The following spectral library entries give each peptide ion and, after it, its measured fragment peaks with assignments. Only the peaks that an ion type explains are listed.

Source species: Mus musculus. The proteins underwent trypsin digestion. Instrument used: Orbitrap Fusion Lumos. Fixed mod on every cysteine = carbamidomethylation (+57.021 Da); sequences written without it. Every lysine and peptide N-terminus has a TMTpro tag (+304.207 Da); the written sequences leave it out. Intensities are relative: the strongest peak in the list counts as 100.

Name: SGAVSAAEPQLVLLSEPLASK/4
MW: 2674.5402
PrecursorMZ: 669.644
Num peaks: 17
102.055 28 imm E
226.120 64 internal-PQ
339.204 32 internal-PQL
392.242 40 b1
410.274 26 y5++
438.275 38 internal-PQLV
451.321 72 y1
520.308 78 b3
538.356 91 y2
609.392 65 y3
688.399 32 b5-H2O
706.418 27 b5
722.477 40 y4
759.441 39 b6-H2O
819.535 59 y5
848.476 36 b7
977.526 100 b8
Conf.: confident

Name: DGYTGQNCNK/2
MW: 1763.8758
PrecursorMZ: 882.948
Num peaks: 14
305.216 43 whole tag
420.242 100 b1
451.324 75 y1
477.267 49 b2
565.365 33 y2
612.345 46 a3
640.330 51 b3
725.398 42 y3
741.375 30 b4
798.400 25 b5
839.437 56 y4
926.456 51 b6
1024.525 44 y6
1040.503 32 b7
Conf.: confident

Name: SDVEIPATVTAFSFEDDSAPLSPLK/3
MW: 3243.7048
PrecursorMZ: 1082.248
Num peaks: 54
120.081 11 imm F
141.103 3 internal-PA-CO
145.098 1 internal-AT-CO
157.099 2 internal-SP-CO
169.098 5 internal-PA
173.093 3 internal-AT
173.130 1 internal-TV-CO
183.114 3 internal-TV-H2O
183.150 9 internal-IP-CO
185.093 2 internal-SP
201.125 3 internal-TV
203.069 1 internal-DS
207.114 4 internal-FS-CO
211.145 7 internal-IP
217.100 2 internal-FS-H2O
235.109 4 internal-FS
249.127 2 internal-FE-CO
252.135 19 internal-PAT-H2O
256.131 1 internal-SAP
270.146 9 internal-PAT
277.120 3 internal-FE
280.168 2 internal-PLS-H2O
298.178 8 internal-PLS
305.215 3 whole tag
331.233 3 y3++
365.747 1 y4-H2O++
369.216 2 internal-PATV
374.749 3 y4++
392.249 2 b1
451.322 25 y1
470.262 2 internal-PATVT
479.819 2 y6++
507.275 12 b2
541.299 2 internal-PATVTA
564.410 6 y2
578.345 1 a3
606.345 9 b3
643.452 2 y3-H2O
661.459 55 y3
735.388 64 b4
748.491 22 y4
820.477 9 a5
830.467 2 b5-H2O
848.472 100 b5
861.580 3 y5
940.613 1 y6-H2O
958.630 27 y6
1016.562 8 b7
1029.677 2 y7
1099.600 5 b8-H2O
1117.619 5 b8
1198.677 2 b9-H2O
1216.683 2 b9
1317.738 2 b10
Conf.: confident

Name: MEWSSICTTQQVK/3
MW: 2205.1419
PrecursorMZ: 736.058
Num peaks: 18
101.071 12 imm Q
104.053 19 imm M
159.093 12 imm W
305.216 17 whole tag
436.259 25 b1
451.323 100 y1
550.388 38 y2
565.302 37 b2
661.421 11 y3-NH3
678.451 20 y3
751.380 22 b3
812.426 35 y11-H2O++
820.409 14 b4-H2O
838.418 32 b4
897.450 12 a5
907.438 42 b5-H2O
925.456 44 b5
1020.530 13 b6-H2O
Conf.: confident

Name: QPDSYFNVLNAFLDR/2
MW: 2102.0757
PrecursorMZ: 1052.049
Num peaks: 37
120.082 12 imm F
136.076 11 imm Y
158.093 8 y1-NH3
175.120 65 y1
213.088 6 internal-PD
262.121 7 internal-FN
273.120 7 y2-NH3
290.150 6 y2
299.174 5 internal-LNA
300.120 7 internal-PDS
305.216 28 whole tag
327.205 5 internal-NVL
403.231 6 y3
405.280 56 a1
433.275 100 b1
463.188 6 internal-PDSY
550.298 9 y4
610.252 7 internal-PDSYF
621.335 14 y5
628.325 8 b3-NH3
645.357 19 b3
718.355 12 y6-NH3
724.297 14 internal-PDSYFN
732.391 10 b4
735.384 12 y6
848.472 13 y7
895.449 14 b5
947.539 9 y8
1042.517 5 b6
1044.544 8 y9-NH3
1061.583 12 y9
1156.571 9 b7
1208.651 16 y10
1371.715 8 y11
1458.745 68 y12
1670.833 47 y14
1700.856 5 b12
Conf.: confident